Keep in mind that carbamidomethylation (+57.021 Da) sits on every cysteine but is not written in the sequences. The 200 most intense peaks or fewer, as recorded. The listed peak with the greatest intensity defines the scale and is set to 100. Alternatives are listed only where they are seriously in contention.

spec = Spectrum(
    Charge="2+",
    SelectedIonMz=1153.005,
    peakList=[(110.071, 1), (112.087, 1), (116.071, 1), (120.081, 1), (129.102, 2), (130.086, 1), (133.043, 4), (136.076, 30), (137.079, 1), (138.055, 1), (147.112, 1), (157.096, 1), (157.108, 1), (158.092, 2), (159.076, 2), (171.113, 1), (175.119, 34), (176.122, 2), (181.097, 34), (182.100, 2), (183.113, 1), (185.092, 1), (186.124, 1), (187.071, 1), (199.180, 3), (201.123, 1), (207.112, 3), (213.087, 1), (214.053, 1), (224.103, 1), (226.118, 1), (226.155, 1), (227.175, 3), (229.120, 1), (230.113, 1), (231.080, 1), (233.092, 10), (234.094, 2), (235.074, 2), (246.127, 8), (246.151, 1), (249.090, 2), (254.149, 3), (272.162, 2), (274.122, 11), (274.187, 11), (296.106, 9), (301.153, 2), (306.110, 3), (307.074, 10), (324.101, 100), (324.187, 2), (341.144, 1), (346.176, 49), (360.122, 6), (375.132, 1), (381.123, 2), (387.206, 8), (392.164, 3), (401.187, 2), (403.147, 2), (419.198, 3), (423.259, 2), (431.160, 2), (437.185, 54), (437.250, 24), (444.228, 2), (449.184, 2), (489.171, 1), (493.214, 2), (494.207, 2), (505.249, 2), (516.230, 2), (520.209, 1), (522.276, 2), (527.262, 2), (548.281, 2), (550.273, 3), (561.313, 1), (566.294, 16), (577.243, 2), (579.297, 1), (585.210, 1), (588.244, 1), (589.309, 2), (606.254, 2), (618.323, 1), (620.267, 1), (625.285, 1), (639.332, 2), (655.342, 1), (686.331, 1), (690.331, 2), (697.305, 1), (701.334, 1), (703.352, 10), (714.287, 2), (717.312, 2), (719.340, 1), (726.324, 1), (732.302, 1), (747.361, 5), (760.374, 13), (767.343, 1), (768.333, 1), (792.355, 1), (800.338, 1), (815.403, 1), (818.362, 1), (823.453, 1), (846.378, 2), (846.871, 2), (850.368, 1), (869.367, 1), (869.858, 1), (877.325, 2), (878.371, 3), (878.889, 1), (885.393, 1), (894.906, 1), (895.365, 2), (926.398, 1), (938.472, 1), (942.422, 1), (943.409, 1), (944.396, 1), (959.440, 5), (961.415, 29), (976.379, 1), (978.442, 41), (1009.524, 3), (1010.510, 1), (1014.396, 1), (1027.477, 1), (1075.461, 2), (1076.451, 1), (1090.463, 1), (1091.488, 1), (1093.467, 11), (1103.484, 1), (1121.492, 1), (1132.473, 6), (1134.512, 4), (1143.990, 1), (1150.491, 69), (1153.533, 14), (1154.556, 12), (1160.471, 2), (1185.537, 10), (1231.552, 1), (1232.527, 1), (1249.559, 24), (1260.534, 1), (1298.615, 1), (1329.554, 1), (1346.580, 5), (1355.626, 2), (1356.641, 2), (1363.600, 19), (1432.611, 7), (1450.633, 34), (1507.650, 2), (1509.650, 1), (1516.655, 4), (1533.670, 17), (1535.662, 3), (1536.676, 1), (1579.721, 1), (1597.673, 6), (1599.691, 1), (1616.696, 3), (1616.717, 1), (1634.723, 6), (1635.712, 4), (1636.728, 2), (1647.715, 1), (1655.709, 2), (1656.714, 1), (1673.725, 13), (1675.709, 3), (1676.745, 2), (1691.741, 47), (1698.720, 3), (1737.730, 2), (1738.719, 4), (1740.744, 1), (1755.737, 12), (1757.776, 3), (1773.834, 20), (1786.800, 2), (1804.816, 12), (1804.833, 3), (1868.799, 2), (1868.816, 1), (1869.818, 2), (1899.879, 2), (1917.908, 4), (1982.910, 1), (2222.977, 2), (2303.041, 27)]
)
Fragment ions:
  110.071 H immonium
  112.087 R-NH3 immonium
  129.102 internal-VG-CO
  133.043 C(cam) immonium
  136.076 Y immonium
  137.079 Y immonium M+1
  157.096 internal-VG
  157.108 y1-H2O
  158.092 y1-NH3
  159.076 internal-GT
  171.113 internal-LG
  175.119 y1
  176.122 y1 M+1
  199.180 internal-LL-CO
  227.175 internal-LL
  231.080 internal-TM[Oxidation]-H2O
  235.074 internal-M[Oxidation]S
  246.127 internal-CL-CO
  249.090 internal-TM[Oxidation]
  254.149 internal-LGT-H2O
  272.162 internal-LGT
  274.122 internal-CL
  274.187 y2
  296.106 a2
  301.153 internal-SNV
  306.110 internal-GTM[Oxidation]
  324.101 b2
  387.206 internal-CLL
  419.198 internal-LGTM[Oxidation]
  437.185 b3
  437.250 y3
  444.228 internal-CLLG
  522.276 a4
  548.281 y4-H2O
  550.273 b4
  566.294 y4
  625.285 y10++
  686.331 y5-NH3
  690.331 b6-H2O
  703.352 y5
  717.312 y12-NH3++
  760.374 y6
  846.378 y15-CH4SO++
  869.367 y15-H2O++
  869.858 y15-NH3++
  878.371 y15++
  926.398 y16-NH3++
  961.415 y7-NH3
  978.442 y7
  1075.461 y8-H2O
  1076.451 y8-NH3
  1093.467 y8
  1132.473 y9-H2O
  1143.990 p-H2O++
  1150.491 y9
  1231.552 y10-H2O
  1232.527 y10-NH3
  1249.559 y10
  1346.580 y11-NH3
  1363.600 y11
  1432.611 y12-H2O
  1450.633 y12
  1533.670 y13-CH4SO
  1597.673 y13
  1634.723 y14-CH4SO
  1675.709 b15-CH4SO
  1691.741 y15-CH4SO
  1698.720 y14
  1737.730 y15-H2O
  1738.719 y15-NH3
  1755.737 y15
  1804.816 y16-CH4SO
  1868.816 y16
  1869.818 y16 M+1
  1917.908 y17-CH4SO
Possible sequences:
  YCLLGTM[Oxidation]SNVGDW[Dioxidation]GHEYVR | probable, 90%
Mods: oxidation on M7 and dioxidation on W13; Molecular formula: C99H145N27O33S2; Calculated mass: 2303.9940 Da; Intensity explained: 67%; Order taken from the database: Y1-C2

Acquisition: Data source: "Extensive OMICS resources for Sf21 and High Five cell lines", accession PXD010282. The study covers Spodoptera frugiperda and Trichoplusia ni. Recorded for this sample: strain: Sf21; material: cells; extract: tryptic peptides, high pH reversed-phase prefractionated; method: MaxQuant Andromeda peak list, HCD FTMS. Protein cleavage by trypsin. Fragments with a clear isotope pattern were recalculated as singly charged ions.